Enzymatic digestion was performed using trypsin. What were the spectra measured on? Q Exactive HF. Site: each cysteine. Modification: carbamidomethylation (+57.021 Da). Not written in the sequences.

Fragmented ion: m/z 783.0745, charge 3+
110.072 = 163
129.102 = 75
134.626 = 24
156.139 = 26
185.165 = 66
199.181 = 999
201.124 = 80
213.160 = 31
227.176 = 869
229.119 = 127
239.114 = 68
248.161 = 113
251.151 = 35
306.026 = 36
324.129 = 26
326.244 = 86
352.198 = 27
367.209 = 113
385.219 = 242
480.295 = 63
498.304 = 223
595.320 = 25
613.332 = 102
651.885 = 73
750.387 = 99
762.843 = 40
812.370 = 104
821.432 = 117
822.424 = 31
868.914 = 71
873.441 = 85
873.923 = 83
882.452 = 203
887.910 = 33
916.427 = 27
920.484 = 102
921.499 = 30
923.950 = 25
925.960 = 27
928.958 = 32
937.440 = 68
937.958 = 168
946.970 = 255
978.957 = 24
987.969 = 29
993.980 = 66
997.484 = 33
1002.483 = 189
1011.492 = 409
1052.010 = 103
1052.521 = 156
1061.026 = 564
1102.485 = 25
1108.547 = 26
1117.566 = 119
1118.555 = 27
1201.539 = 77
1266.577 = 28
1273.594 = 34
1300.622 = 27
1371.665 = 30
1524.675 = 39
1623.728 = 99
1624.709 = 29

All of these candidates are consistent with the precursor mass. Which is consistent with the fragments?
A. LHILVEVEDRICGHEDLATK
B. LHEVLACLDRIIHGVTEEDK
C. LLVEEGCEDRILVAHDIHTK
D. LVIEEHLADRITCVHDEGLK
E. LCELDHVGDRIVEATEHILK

C, that is, LLVEEGCEDRILVAHDIHTK. The b and y ions that match come to 3 for A, 2 for B, 16 for C, 6 for D and 2 for E.

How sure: high
Peak assignments:
ion	m/z
a2	199.181
b2	227.176
y18^2+	1061.026
y17^2+	1011.492
y16^2+	946.970
y3	385.219
y4	498.304
y15^2+	882.452
y17-H2O^2+	1002.483
y16-H2O^2+	937.958
imm H	110.072
y18-NH3^2+	1052.521
internal VE	229.119
y19^2+	1117.566
y7	821.432
y2	248.161
y3-H2O	367.209
y18-H2O^2+	1052.010
y5	613.332
y8	920.484
y6	750.387
b3	326.244
y15-H2O^2+	873.441
y15-NH3^2+	873.923
internal VE-CO	201.124
b10	1201.539
y1-H2O	129.102
y11^2+	651.885
internal HT	239.114
internal LV-CO	185.165
y4-H2O	480.295
internal IH	251.151
internal LV	213.160
internal IHT	352.198
y19-H2O^2+	1108.547
internal AHD	324.129
y5-H2O	595.320